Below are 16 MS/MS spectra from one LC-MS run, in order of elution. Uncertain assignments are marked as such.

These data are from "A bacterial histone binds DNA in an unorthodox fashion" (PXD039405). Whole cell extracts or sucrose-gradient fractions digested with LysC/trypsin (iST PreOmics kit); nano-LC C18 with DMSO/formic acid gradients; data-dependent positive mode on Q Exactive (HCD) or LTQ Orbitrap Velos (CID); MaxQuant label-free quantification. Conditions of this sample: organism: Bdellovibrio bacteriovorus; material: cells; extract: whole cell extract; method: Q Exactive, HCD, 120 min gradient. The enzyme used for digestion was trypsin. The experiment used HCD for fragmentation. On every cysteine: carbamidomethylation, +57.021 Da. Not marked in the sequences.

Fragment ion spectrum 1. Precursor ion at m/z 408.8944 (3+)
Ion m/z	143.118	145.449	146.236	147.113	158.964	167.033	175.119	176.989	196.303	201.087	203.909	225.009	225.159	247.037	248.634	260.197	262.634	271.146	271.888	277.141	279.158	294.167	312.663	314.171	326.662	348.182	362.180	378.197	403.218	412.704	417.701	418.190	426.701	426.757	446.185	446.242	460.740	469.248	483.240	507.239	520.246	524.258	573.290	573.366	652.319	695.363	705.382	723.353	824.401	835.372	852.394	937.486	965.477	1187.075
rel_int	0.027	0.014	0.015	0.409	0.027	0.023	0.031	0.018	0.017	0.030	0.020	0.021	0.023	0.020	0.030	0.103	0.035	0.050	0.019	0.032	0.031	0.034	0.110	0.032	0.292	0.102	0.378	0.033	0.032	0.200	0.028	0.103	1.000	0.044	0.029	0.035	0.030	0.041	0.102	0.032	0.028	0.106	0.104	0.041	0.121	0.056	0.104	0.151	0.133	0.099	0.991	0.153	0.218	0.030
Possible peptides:
  HRTEQAEIIK	secure
Modifications: none | Molecular formula: C52H89N17O17 | Bond coverage: 7 of 9 | Source protein: oxoglutarate dehydrogenase (succinyl-transferring) (B9G79_05650, A0A1Z3N6K0) | Position in protein: 887-896
Explained peaks: 147.11 = y1, 260.20 = y2, 573.37 = y5, 294.17 = b2, 524.26 = b4, 262.63 = b4++, 652.32 = b5, 326.66 = b5++, 723.35 = b6, 362.18 = b6++, 852.39 = b7, 426.70 = b7++, 965.48 = b8, 483.24 = b8++, 277.14 = b2-NH3, 835.37 = b7-NH3, 418.19 = b7-NH3++, 695.36 = a6, 824.40 = a7, 937.49 = a8, 403.22 = p-NH3+++, 201.09 = int. AE, 314.17 = int. AEI

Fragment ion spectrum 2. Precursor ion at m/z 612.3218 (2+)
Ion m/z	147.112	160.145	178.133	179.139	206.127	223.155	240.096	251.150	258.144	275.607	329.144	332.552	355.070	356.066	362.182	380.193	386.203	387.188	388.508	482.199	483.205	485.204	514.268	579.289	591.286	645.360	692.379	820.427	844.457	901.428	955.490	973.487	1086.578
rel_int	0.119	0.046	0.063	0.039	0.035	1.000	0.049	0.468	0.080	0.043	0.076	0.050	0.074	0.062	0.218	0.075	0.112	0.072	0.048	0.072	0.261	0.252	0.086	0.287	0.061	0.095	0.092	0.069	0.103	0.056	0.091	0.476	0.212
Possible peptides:
  HIEAQIQQEK	secure
Modifications: none | Molecular formula: C52H86N16O18 | Bond coverage: 7 of 9 | Source protein: NtrC family transcriptional regulator (Bd1891, Q6MLW2) | Position in protein: 358-367
Explained peaks: 147.11 = y1, 645.36 = y5, 844.46 = y7, 973.49 = y8, 1086.58 = y9, 251.15 = b2, 380.19 = b3, 579.29 = b5, 692.38 = b6, 820.43 = b7, 258.14 = y2-H2O, 386.20 = y3-H2O, 387.19 = y3-NH3, 514.27 = y4-H2O, 955.49 = y8-H2O, 362.18 = b3-H2O, 223.16 = a2, 329.14 = int. EAQ

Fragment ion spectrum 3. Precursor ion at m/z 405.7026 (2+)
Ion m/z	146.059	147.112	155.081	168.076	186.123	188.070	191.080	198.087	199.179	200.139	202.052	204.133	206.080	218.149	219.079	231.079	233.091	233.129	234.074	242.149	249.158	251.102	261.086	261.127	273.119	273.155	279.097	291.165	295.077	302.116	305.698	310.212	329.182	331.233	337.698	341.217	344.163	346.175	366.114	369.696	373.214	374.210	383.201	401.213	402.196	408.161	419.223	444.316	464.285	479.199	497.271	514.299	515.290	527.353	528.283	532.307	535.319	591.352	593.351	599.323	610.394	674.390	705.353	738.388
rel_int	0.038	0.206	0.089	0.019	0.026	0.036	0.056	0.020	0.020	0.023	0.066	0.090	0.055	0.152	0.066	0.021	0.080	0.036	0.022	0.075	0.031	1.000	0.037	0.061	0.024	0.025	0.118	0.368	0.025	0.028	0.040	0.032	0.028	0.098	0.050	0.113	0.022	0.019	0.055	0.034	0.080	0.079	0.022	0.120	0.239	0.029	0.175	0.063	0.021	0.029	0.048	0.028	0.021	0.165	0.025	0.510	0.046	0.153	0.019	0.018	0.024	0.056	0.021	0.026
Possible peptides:
  DYLQSGK	secure
Modifications: none | Molecular formula: C35H55N9O13 | Bond coverage: 5 of 6 | Source protein: Alanine--tRNA ligase (alaS, P61698) | Position in protein: 465-471
Explained peaks: 147.11 = y1, 204.13 = y2, 291.17 = y3, 419.22 = y4, 532.31 = y5, 279.10 = b2, 186.12 = y2-H2O, 273.16 = y3-H2O, 401.21 = y4-H2O, 402.20 = y4-NH3, 514.30 = y5-H2O, 261.09 = b2-H2O, 251.10 = a2, 242.15 = int. LQ, 273.12 = int. QSG, 329.18 = int. LQS
Likely interfering peptide: AM(+15.99)M(+15.99)LLAK [z=2] - 218.15 = y2, 219.08 = b2, 331.23 = y3, 366.11 = b3, 444.32 = y4, 479.20 = b4, 591.35 = y5, 738.39 = y6

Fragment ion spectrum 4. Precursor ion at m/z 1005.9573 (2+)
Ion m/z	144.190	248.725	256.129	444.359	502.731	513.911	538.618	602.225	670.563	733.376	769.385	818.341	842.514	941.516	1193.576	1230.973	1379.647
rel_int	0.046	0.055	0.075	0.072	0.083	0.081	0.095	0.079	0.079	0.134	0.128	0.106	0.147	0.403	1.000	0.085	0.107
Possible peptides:
  APSAM(+15.99)SADAPPETPEEAAPR	uncertain
Explained peaks: 769.39 = y7, 1193.58 = y11, 1379.65 = y13, 256.13 = b3, 818.34 = b9

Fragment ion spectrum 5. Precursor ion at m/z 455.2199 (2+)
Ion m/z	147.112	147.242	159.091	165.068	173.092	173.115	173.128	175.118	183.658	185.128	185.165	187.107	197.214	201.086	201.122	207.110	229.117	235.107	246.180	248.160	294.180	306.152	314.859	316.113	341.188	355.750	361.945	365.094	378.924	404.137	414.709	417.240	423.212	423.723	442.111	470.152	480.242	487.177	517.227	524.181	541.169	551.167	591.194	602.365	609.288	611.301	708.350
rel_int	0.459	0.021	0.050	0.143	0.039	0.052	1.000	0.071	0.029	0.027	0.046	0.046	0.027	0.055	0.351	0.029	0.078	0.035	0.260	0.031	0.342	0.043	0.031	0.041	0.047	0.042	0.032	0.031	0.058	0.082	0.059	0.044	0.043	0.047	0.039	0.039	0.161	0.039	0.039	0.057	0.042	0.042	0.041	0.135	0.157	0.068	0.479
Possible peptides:
  M(+15.99)CGWLVK	secure
Modifications: oxidation on M1 | Molecular formula: C40H64N10O10S2 | Bond coverage: 5 of 6
Explained peaks: 147.11 = y1, 246.18 = y2, 602.37 = y5, 365.09 = b3, 551.17 = b4, 487.18 = b4-CH4SO, 159.09 = W immonium

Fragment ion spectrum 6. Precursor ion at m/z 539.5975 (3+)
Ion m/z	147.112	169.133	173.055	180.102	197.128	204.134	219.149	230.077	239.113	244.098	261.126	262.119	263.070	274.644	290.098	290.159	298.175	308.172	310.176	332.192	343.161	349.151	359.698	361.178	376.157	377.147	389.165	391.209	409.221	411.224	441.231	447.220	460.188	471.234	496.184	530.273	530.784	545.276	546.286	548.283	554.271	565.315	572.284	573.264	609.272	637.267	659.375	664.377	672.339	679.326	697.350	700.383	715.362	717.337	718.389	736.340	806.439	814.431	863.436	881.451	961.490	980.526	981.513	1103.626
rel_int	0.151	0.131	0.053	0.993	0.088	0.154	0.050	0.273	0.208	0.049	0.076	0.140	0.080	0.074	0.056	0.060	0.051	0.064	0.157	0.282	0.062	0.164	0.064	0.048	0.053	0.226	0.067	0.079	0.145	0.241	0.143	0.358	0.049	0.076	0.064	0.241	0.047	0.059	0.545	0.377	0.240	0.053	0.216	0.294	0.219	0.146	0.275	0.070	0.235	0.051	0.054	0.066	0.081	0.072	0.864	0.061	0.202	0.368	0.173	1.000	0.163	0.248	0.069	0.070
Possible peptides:
  LM(+15.99)DGGFVYGIHTYK	secure
Modifications: oxidation on M2 | Molecular formula: C75H109N17O21S | Bond coverage: 9 of 13
Explained peaks: 147.11 = y1, 310.18 = y2, 411.22 = y3, 548.28 = y4, 274.64 = y4++, 718.39 = y6, 359.70 = y6++, 881.45 = y7, 441.23 = y7++, 980.53 = y8, 261.13 = b2, 376.16 = b3, 637.27 = b6, 736.34 = b7, 530.27 = y4-H2O, 700.38 = y6-H2O, 863.44 = y7-H2O, 197.13 = b2-CH4SO, 573.26 = b6-CH4SO, 672.34 = b7-CH4SO, 609.27 = a6, 230.08 = int. DGG, 262.12 = int. GGF, 308.17 = int. GIH, 377.15 = int. DGGF, 409.22 = int. GIHT, 471.23 = int. YGIH

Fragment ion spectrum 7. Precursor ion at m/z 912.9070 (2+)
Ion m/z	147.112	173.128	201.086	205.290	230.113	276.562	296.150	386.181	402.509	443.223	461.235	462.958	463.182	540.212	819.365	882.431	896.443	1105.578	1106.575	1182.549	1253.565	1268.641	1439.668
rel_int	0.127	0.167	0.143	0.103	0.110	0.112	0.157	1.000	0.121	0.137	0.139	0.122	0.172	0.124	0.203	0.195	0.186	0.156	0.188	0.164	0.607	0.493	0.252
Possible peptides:
  TFHWAGSYEGDLNEAK	probable
Modifications: none | Molecular formula: C82H113N21O27 | Bond coverage: 5 of 15 | Source protein: Sugar kinase (B9G79_14790, A0A1Z3NBE3) | Position in protein: 78-93
Explained peaks: 147.11 = y1, 461.24 = y4, 1182.55 = y11, 1253.57 = y12, 1439.67 = y13, 386.18 = b3, 443.22 = y4-H2O, 201.09 = int. EA

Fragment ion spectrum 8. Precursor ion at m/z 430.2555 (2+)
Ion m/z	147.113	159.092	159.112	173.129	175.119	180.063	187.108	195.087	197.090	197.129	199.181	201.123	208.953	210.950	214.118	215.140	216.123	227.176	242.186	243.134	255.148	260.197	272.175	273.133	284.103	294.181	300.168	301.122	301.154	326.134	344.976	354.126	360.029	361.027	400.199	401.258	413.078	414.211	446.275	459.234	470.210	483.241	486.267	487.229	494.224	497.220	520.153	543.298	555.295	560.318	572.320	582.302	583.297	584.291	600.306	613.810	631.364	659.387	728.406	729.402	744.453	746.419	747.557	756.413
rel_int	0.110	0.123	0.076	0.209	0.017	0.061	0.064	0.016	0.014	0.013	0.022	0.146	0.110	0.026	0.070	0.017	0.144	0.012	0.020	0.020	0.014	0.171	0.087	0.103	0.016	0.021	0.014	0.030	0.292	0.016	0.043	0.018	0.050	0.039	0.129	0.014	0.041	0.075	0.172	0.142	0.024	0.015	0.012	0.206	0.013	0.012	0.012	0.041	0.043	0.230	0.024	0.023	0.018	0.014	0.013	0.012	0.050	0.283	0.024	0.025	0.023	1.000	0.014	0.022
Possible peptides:
  ISVNWLK	secure
Modifications: none | Molecular formula: C41H66N10O10 | Bond coverage: 6 of 6 | Source protein: Two-component response regulator (Bd2402, Q6MKI8) | Position in protein: 311-317
Explained peaks: 147.11 = y1, 260.20 = y2, 446.28 = y3, 560.32 = y4, 659.39 = y5, 746.42 = y6, 201.12 = b2, 242.19 = y2-H2O, 728.41 = y6-H2O, 582.30 = b5-H2O, 173.13 = a2, 159.11 = int. SV-CO, 187.11 = int. SV, 214.12 = int. VN, 272.18 = int. WL-CO, 300.17 = int. WL, 400.20 = int. VNW, 414.21 = int. NWL, 487.23 = int. SVNW, 159.09 = W immonium

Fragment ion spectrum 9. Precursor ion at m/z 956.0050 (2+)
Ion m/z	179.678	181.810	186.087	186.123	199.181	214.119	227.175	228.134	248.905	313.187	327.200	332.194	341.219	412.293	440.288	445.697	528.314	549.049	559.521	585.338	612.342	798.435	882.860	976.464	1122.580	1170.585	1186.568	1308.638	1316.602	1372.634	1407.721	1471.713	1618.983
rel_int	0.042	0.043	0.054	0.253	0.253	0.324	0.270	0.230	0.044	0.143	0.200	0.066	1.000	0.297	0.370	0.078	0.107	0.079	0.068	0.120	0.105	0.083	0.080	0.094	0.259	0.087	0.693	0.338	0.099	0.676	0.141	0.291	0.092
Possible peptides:
  IINVVGEPIDEM(+15.99)GPVNAK	probable
Modifications: oxidation on M12 | Molecular formula: C83H139N21O28S | Bond coverage: 8 of 17 | Source protein: ATP synthase subunit beta (atpD, Q6MGM7) | Position in protein: 93-110
Explained peaks: 332.19 = y3, 528.31 = y5, 585.34 = y6, 1186.57 = y11, 1372.63 = y13, 1471.71 = y14, 227.18 = b2, 341.22 = b3, 440.29 = b4, 1122.58 = y11-CH4SO, 1407.72 = y14-CH4SO, 1308.64 = b12-H2O, 199.18 = a2, 412.29 = a4, 186.09 = int. NA, 186.12 = int. NV-CO, 214.12 = int. NV, 228.13 = int. IN, 313.19 = int. NVV

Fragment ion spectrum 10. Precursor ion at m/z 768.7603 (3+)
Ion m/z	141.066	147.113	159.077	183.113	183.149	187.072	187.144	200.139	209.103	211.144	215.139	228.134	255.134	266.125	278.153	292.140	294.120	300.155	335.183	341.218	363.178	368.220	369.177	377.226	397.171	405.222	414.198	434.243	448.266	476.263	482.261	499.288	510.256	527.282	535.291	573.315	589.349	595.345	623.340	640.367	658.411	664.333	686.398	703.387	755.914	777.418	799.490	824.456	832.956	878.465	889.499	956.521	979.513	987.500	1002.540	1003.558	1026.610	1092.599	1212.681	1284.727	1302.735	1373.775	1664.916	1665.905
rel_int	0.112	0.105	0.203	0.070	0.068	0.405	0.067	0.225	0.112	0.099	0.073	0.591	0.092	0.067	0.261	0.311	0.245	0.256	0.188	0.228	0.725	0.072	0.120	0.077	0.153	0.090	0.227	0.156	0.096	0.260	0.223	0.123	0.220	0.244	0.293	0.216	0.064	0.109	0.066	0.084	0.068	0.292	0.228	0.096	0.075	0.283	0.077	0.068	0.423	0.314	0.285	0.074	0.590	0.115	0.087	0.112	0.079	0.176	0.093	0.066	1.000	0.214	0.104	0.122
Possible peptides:
  GELNILPGHAPLITTLETGVMK	secure
Modifications: none | Molecular formula: C103H174N26O31S | Bond coverage: 18 of 21 | Source protein: ATP synthase epsilon chain (atpC, Q6MGM8) | Position in protein: 30-51
Explained peaks: 147.11 = y1, 278.15 = y2, 377.23 = y3, 434.24 = y4, 535.29 = y5, 664.33 = y6, 777.42 = y7, 878.47 = y8, 979.51 = y9, 1092.60 = y10, 1302.74 = y12, 1373.78 = y13, 755.91 = y14++, 1664.92 = y16, 832.96 = y16++, 889.50 = y17++, 187.07 = b2, 300.16 = b3, 414.20 = b4, 527.28 = b5, 640.37 = b6, 1002.54 = b10, 1212.68 = b12, 1284.73 = y12-H2O, 397.17 = b4-NH3, 510.26 = b5-NH3, 623.34 = b6-NH3, 159.08 = a2, 499.29 = a5, 183.15 = int. LP-CO, 187.14 = int. IT-CO, 200.14 = int. LN-CO, 209.10 = int. HA, 211.14 = int. LP, 215.14 = int. IT, 228.13 = int. LN, 266.13 = int. GHA, 292.14 = int. PGH, 341.22 = int. LNI, 363.18 = int. PGHA, 405.22 = int. LPGH, 573.32 = int. PGHAPL

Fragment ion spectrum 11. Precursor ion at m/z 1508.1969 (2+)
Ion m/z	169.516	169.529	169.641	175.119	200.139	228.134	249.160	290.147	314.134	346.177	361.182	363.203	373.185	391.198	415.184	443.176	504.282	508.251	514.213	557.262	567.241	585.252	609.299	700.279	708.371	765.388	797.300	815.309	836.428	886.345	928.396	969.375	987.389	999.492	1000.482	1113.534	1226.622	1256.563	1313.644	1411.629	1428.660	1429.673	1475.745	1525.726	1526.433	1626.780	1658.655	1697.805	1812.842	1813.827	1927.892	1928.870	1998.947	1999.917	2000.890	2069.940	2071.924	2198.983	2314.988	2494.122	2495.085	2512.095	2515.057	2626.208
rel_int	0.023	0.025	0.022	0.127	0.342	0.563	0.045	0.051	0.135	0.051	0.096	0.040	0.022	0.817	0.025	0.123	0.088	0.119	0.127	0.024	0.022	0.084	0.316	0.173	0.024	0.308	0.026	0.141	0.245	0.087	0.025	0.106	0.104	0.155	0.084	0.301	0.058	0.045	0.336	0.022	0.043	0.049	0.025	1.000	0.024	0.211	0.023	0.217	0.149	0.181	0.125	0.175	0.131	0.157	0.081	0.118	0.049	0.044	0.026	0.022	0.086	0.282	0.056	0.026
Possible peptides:
  NIYLPTDEAADDATPDSINYAGVTFADR	secure
Modifications: none | Molecular formula: C131H195N33O49 | Bond coverage: 22 of 27 | Source protein: Uncharacterized protein (Bd2212, Q6ML11) | Position in protein: 283-310
Explained peaks: 175.12 = y1, 290.15 = y2, 361.18 = y3, 508.25 = y4, 609.30 = y5, 708.37 = y6, 765.39 = y7, 836.43 = y8, 999.49 = y9, 1113.53 = y10, 1226.62 = y11, 1313.64 = y12, 1428.66 = y13, 1525.73 = y14, 1626.78 = y15, 1697.81 = y16, 1812.84 = y17, 2069.94 = y20, 2198.98 = y21, 2512.10 = y24, 1256.56 = y24++, 228.13 = b2, 391.20 = b3, 504.28 = b4, 2494.12 = y24-H2O, 2495.09 = y24-NH3, 373.19 = b3-H2O, 200.14 = a2, 363.20 = a3, 314.13 = int. PTD, 443.18 = int. PTDE, 514.21 = int. PTDEA, 585.25 = int. PTDEAA, 1429.67 = y13 13C

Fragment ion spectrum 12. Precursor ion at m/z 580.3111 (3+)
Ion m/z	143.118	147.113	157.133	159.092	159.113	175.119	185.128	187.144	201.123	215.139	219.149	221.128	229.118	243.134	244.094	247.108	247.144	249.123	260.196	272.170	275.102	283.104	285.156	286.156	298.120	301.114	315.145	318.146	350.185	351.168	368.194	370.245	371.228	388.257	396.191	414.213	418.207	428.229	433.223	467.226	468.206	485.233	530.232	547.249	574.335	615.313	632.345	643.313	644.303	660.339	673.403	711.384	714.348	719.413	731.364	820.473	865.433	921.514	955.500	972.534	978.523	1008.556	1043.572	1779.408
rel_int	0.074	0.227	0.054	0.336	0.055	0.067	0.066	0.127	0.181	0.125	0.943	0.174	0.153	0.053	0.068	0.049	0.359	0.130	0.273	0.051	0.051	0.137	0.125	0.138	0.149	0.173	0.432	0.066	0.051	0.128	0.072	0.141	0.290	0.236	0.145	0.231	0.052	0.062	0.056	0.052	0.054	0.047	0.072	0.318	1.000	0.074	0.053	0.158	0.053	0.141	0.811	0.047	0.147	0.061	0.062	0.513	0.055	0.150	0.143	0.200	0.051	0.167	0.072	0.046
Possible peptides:
  FVENGLASTFVWQLK	secure
Modifications: none | Molecular formula: C83H123N19O22 | Bond coverage: 11 of 14 | Source protein: Phenol 2-monooxygenase (B9G79_07045, A0A1Z3N7A6) | Position in protein: 77-91
Explained peaks: 147.11 = y1, 260.20 = y2, 388.26 = y3, 574.34 = y4, 673.40 = y5, 820.47 = y6, 921.51 = y7, 1008.56 = y8, 247.14 = b2, 547.25 = b5, 660.34 = b6, 731.36 = b7, 370.25 = y3-H2O, 371.23 = y3-NH3, 530.23 = b5-NH3, 643.31 = b6-NH3, 714.35 = b7-NH3, 219.15 = a2, 632.35 = a6, 157.13 = int. LA-CO, 185.13 = int. LA, 201.12 = int. VE-CO, 221.13 = int. TF-CO, 229.12 = int. VE, 244.09 = int. EN, 249.12 = int. TF, 283.10 = int. ENG-H2O, 285.16 = int. NGL, 286.16 = int. VW, 301.11 = int. ENG, 315.15 = int. WQ, 414.21 = int. VWQ, 428.23 = int. WQL, 433.22 = int. FVW, 159.09 = W immonium

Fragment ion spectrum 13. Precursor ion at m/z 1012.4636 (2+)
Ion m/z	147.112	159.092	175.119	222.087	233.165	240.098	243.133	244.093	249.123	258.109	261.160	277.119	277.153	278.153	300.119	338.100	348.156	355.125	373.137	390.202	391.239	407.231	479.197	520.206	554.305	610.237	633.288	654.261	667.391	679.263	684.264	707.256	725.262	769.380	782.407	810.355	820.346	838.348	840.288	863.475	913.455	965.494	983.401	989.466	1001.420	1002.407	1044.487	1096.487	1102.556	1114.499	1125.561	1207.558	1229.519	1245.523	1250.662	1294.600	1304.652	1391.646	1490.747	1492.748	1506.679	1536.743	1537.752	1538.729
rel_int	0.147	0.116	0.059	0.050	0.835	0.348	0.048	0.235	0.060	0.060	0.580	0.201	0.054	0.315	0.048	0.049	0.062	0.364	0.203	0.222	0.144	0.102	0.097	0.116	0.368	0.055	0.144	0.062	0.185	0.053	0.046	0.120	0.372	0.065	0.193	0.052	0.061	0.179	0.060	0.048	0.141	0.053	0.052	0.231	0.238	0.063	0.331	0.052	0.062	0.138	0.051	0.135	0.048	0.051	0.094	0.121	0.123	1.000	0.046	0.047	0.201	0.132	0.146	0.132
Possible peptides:
  LFEQDPSYMMDIYIMK	secure
Modifications: none | Molecular formula: C92H138N18O27S3 | Bond coverage: 14 of 15
Explained peaks: 147.11 = y1, 278.15 = y2, 391.24 = y3, 554.31 = y4, 667.39 = y5, 782.41 = y6, 913.46 = y7, 1044.49 = y8, 1207.56 = y9, 1294.60 = y10, 1391.65 = y11, 1506.68 = y12, 261.16 = b2, 390.20 = b3, 633.29 = b5, 233.17 = a2, 240.10 = int. EQ-H2O, 244.09 = int. QD, 249.12 = int. FE-CO, 258.11 = int. EQ, 277.12 = int. FE, 277.15 = int. IY, 300.12 = int. DPS, 348.16 = int. PSY, 355.13 = int. EQD-H2O, 373.14 = int. EQD, 479.20 = int. PSYM, 520.21 = int. FEQD, 610.24 = int. PSYMM, 725.26 = int. PSYMMD

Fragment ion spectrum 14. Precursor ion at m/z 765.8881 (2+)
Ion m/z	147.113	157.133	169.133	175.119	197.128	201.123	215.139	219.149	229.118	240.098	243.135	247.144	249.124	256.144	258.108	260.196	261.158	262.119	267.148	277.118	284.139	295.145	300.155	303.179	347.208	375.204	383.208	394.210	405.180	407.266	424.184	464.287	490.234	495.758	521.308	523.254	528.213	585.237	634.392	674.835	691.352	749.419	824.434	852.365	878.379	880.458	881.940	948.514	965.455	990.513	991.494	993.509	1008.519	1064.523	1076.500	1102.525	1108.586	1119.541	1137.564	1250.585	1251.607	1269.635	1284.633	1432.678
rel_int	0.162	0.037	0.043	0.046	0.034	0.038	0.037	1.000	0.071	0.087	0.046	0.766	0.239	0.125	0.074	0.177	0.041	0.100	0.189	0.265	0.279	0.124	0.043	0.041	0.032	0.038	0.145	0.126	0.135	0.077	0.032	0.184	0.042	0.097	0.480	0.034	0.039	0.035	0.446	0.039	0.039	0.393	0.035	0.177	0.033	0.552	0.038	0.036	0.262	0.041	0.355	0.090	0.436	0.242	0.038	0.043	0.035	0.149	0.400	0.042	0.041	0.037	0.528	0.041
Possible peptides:
  VFFEQMDLGGFLK	secure
Modifications: none | Molecular formula: C73H107N15O19S | Bond coverage: 11 of 12 | Source protein: Exonuclease (B9G79_03680, A0A1Z3ND36) | Position in protein: 381-393
Explained peaks: 147.11 = y1, 260.20 = y2, 407.27 = y3, 464.29 = y4, 521.31 = y5, 634.39 = y6, 749.42 = y7, 880.46 = y8, 1008.52 = y9, 1137.56 = y10, 1284.63 = y11, 247.14 = b2, 394.21 = b3, 523.25 = b4, 990.51 = y9-H2O, 991.49 = y9-NH3, 495.76 = y9-H2O++, 1119.54 = y10-H2O, 219.15 = a2, 201.12 = int. DL-CO, 229.12 = int. DL, 240.10 = int. EQ-H2O, 249.12 = int. FE-CO, 258.11 = int. EQ, 261.16 = int. FL, 262.12 = int. GGF, 267.15 = int. FF-CO, 277.12 = int. FE, 295.15 = int. FF, 375.20 = int. LGGF, 405.18 = int. FEQ, 424.18 = int. FFE

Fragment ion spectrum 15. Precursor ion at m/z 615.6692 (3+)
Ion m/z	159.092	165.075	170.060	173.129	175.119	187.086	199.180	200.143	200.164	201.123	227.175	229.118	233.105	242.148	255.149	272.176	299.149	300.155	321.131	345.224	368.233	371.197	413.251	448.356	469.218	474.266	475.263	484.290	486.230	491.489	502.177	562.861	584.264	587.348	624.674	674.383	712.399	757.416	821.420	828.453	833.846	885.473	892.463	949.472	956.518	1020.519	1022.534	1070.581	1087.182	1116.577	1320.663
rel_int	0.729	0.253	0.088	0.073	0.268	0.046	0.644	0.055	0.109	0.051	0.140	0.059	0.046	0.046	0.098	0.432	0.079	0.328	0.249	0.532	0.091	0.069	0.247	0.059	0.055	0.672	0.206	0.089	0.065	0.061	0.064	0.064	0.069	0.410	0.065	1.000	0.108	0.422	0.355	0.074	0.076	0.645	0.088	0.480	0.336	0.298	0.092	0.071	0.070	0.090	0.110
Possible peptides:
  LLWLADLAGAM(+15.99)SLEGLR	favoured
  LLWLADIAGAM(+15.99)SLEGLR	outside chance
These differ only by I and L, which have the same mass.
Explained peaks, assuming the first: 175.12 = y1, 345.22 = y3, 474.27 = y4, 587.35 = y5, 674.38 = y6, 821.42 = y7, 892.46 = y8, 949.47 = y9, 1020.52 = y10, 227.18 = b2, 413.25 = b3, 712.40 = b6, 757.42 = y7-CH4SO, 828.45 = y8-CH4SO, 885.47 = y9-CH4SO, 956.52 = y10-CH4SO, 1116.58 = y11-NH3, 199.18 = a2, 173.13 = int. SL-CO, 201.12 = int. SL, 229.12 = int. DL, 242.15 = int. LAG, 300.16 = int. LAD, 484.29 = int. LWLA, 159.09 = W immonium

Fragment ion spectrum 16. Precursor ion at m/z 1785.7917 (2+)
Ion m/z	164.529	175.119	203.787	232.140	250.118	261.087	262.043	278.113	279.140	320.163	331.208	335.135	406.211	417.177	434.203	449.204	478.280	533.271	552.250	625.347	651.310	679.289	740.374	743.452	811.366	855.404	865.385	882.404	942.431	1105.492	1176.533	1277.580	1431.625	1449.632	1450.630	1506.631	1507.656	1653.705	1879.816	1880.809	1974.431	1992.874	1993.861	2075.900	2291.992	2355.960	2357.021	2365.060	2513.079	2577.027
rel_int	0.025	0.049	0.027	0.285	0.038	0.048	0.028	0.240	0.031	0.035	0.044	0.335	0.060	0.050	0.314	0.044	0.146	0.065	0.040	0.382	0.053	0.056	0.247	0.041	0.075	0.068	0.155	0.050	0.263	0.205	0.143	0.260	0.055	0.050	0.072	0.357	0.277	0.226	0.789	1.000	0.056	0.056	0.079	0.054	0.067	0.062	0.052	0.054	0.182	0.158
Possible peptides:
  NYGVVYDALGYTDM(+15.99)LPEFGGDTAYSDDFFVGR	secure
Modifications: oxidation on M14 | Molecular formula: C162H224N36O54S | Bond coverage: 23 of 31 | Source protein: Outer membrane porin F (ompF, P02931) | Position in protein: 123-154
Explained peaks: 175.12 = y1, 232.14 = y2, 331.21 = y3, 478.28 = y4, 625.35 = y5, 740.37 = y6, 855.40 = y7, 942.43 = y8, 1105.49 = y9, 1176.53 = y10, 1277.58 = y11, 1449.63 = y13, 1506.63 = y14, 1653.71 = y15, 1879.82 = y17, 1992.87 = y18, 278.11 = b2, 335.14 = b3, 434.20 = b4, 533.27 = b5, 811.37 = b7, 882.40 = b8, 1431.63 = b13, 261.09 = b2-NH3, 417.18 = b4-NH3, 865.39 = b8-NH3, 250.12 = a2, 406.21 = a4, 320.16 = int. YGV, 449.20 = int. VYDA, 1450.63 = y13 13C, 1880.81 = y17 13C, 1993.86 = y18 13C